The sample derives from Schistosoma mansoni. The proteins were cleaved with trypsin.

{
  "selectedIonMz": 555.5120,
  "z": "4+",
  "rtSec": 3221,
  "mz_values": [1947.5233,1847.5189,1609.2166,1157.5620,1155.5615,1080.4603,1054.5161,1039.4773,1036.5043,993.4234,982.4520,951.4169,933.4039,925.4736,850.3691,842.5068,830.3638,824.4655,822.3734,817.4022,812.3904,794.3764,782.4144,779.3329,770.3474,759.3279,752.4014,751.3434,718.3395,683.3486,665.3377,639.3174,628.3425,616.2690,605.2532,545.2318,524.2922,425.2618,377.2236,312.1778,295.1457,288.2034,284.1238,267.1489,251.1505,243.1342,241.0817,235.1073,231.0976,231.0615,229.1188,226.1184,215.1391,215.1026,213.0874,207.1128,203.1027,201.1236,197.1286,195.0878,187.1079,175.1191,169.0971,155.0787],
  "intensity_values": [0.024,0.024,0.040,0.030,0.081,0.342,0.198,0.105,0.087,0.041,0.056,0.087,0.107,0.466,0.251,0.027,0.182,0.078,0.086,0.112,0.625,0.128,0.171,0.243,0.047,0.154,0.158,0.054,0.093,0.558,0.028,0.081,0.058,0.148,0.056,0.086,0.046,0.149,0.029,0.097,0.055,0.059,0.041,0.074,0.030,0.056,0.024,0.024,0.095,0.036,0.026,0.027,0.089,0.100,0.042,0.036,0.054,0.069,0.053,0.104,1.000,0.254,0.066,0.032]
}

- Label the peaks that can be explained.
  y1 +R at 175.12; y2 +H at 312.18; y3 +L at 425.26; y5 +EE at 683.35; y6 +E at 812.39; y7 +L at 925.47; y8 +E at 1054.52; y9 +T at 1155.56; b2 +DV at 215.10; b7 at 759.33; b8 +A at 830.36; b9 +Y at 993.42; y5-H2O at 665.34; y6-H2O at 794.38; y8-H2O at 1036.50; a2 at 187.11; internal VT at 201.12; internal TE-CO at 203.10; internal AY-CO at 207.11; internal TE-H2O at 213.09; internal EL-CO at 215.14; internal TE at 231.10; internal AY at 235.11; internal EL at 243.13; internal LH at 251.15

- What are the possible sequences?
  DVTDRGDAYATELEEELHR - 99%

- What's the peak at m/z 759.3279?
  The identity of the m/z 759.3279 peak is b7: the first 7 residues (DVTDRGD), charge 1+.

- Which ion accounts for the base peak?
  mz=187.1079; ion=a2; description=the first 2 residues (DV), charge 1+, minus CO

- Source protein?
  Circulating cathodic antigen (O02197), residues 200 to 218 (shared; other genes: 1).

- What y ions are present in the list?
  y1, y2, y3, y5, y6, y7, y8 and y9.